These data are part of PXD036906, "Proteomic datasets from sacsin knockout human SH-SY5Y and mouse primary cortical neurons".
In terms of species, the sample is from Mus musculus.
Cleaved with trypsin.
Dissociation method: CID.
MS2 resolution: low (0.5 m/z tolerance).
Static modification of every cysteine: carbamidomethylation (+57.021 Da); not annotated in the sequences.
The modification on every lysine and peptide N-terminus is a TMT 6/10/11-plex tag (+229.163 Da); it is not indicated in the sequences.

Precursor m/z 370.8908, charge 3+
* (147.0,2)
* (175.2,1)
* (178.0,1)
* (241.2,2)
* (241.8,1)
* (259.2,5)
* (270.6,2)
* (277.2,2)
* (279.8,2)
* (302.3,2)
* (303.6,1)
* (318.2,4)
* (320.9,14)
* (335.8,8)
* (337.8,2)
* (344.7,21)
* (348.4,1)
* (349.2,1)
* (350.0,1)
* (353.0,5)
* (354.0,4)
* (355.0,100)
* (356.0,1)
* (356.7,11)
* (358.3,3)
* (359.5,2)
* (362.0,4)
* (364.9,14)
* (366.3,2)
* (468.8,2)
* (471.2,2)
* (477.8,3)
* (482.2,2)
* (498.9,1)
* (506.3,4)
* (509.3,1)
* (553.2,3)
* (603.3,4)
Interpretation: QISIQHR (confidence 90%)
Mods: only the fixed ones; Elemental formula: C45[13C]4H84N15[15N]O13; Theoretical neutral mass: 1109.6508 Da; Precursor mass error: -0.2 ppm; Explained intensity: 15%; Bond coverage: 3 of 6; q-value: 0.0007; Residues the ladder does not order: I4-R7
Marked peaks: y5^2+ at 320.9 | b1 at 358.3 | p-H2O^3+ at 364.9 | b2 at 471.2 | y4 at 553.2